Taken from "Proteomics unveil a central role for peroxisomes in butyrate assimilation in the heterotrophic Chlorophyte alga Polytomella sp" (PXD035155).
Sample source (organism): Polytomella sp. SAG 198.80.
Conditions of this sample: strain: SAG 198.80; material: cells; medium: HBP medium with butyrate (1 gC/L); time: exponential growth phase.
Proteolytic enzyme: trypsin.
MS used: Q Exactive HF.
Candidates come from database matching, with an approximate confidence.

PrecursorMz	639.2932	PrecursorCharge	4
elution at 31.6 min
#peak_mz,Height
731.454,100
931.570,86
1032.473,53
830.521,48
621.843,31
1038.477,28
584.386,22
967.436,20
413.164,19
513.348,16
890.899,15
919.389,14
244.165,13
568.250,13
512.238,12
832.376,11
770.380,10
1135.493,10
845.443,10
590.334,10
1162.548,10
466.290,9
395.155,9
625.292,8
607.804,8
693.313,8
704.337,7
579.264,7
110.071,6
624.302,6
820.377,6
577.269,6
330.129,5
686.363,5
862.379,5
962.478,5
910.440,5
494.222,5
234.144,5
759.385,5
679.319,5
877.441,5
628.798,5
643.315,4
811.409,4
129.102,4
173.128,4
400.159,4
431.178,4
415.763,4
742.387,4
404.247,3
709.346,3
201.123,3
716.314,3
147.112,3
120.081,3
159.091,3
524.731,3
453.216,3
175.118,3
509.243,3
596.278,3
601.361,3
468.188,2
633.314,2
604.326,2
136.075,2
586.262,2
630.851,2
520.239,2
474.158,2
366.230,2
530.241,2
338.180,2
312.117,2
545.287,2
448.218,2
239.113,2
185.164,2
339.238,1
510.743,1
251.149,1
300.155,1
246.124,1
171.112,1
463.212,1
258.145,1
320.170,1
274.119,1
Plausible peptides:
  VTHNGLC(+71.04)HSDLHMAFDDWGISK, 70%
Interpreted peaks:
| m/z | ion |
|---|---|
| 1038.477 | y9 |
| 967.436 | y8 |
| 568.250 | b10++ |
| 512.238 | y13+++ |
| 1135.493 | b10 |
| 590.334 | y5 |
| 693.313 | b12++ |
| 110.071 | immonium H |
| 820.377 | y7 |
| 234.144 | y2 |
| 129.102 | y1-H2O |
| 173.128 | a2 |
| 404.247 | y4 |
| 201.123 | b2 |
| 147.112 | y1 |
| 120.081 | immonium F |
| 159.091 | immonium W |
| 509.243 | b5 |
| 604.326 | b6-H2O |
| 338.180 | b3 |
| 510.743 | b9++ |
| 246.124 | b5-H2O++ |
| 320.170 | b3-H2O |